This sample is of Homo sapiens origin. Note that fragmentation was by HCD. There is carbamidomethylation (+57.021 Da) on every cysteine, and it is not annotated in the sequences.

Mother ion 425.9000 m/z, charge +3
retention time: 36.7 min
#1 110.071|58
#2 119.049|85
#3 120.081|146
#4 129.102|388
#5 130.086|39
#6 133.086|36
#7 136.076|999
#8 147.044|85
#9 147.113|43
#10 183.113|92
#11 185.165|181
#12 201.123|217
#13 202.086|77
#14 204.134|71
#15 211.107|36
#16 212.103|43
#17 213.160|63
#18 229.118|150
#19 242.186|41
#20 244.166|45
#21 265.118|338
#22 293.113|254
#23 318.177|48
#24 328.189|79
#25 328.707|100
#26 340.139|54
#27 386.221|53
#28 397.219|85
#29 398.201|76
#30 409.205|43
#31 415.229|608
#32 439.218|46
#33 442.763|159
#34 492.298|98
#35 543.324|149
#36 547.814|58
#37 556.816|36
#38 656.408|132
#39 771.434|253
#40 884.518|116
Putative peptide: YEVLDLKPNGK [strong]
Mods: none
Theoretical neutral mass: 1274.6871 Da
Precursor mass error: -7.0 ppm
Share of listed intensity explained: 86%
From protein: Asparagine synthetase [glutamine-hydrolyzing] (ASNS, P08243)
Measured neutral mass: 1274.678 Da
Annotated peaks: y1-H2O = 129.102, y1-NH3 = 130.086, Imm-Y = 136.076, y1 = 147.113, internal-VL-CO = 185.165, internal-EV-CO = 201.123, y2 = 204.134, internal-EV-H2O = 211.107, internal-PN = 212.103, internal-VL = 213.160, internal-EV = 229.118, internal-LK = 242.186, a2 = 265.118, b2 = 293.113, y3 = 318.177, internal-VLD = 328.189, y6 2+ = 328.707, y7 2+ = 386.221, y4-H2O = 397.219, y4-NH3 = 398.201, y4 = 415.229, y8 2+ = 442.763, y9 2+ = 492.298, y5 = 543.324, y10-H2O 2+ = 547.814, y10 2+ = 556.816, y6 = 656.408, y7 = 771.434, y8 = 884.518